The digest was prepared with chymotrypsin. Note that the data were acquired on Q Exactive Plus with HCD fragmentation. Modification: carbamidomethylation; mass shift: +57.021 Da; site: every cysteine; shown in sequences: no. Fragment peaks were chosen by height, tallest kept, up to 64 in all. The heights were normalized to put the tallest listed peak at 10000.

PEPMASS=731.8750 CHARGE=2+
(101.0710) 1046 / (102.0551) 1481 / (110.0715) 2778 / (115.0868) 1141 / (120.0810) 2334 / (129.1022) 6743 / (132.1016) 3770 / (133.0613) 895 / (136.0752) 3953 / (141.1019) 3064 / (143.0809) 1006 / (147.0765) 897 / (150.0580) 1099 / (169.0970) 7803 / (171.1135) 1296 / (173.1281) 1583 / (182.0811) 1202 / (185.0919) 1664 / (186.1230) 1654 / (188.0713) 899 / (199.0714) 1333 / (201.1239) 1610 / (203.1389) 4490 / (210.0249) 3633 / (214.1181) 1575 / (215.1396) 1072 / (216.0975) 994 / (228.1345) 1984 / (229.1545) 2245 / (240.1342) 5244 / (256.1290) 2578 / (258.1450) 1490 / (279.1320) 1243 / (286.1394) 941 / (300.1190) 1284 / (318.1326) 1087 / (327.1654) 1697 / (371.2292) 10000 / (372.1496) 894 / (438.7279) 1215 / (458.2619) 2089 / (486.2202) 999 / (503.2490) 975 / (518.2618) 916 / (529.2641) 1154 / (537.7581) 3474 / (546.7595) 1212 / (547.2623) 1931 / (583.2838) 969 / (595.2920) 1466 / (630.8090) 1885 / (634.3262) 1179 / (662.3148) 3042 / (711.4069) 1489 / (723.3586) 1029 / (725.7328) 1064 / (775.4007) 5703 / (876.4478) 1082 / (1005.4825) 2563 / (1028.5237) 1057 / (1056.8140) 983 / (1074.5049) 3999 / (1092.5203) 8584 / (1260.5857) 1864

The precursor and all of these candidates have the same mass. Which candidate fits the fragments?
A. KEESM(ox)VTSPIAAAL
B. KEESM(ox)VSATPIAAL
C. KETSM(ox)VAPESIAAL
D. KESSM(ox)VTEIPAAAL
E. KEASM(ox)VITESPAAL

Answer: E
For the b and y ions, the match counts are 5 for A, 5 for B, 5 for C, 5 for D and 15 for E.

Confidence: 0.99
Assigned peaks: 132.1016 (y1), 203.1389 (y2), 371.2292 (y4), 458.2619 (y5), 258.1450 (b2), 662.3148 (b6), 775.4007 (b7), 876.4478 (b8), 438.7279 (b8++), 1005.4825 (b9), 503.2490 (b9++), 1092.5203 (b10), 546.7595 (b10++), 595.2920 (b11++), 630.8090 (b12++), 240.1342 (b2-H2O), 711.4069 (b7-CH4SO), 1028.5237 (b10-CH4SO), 1074.5049 (b10-H2O), 537.7581 (b10-H2O++), 634.3262 (a6), 723.3586 (parent-NH3++), 115.0868 (int AA-CO), 141.1019 (int PA-CO), 143.0809 (int AA), 169.0970 (int PA), 185.0919 (int SP), 215.1396 (int IT), 256.1290 (int SPA), 327.1654 (int SPAA), 102.0551 (immonium E)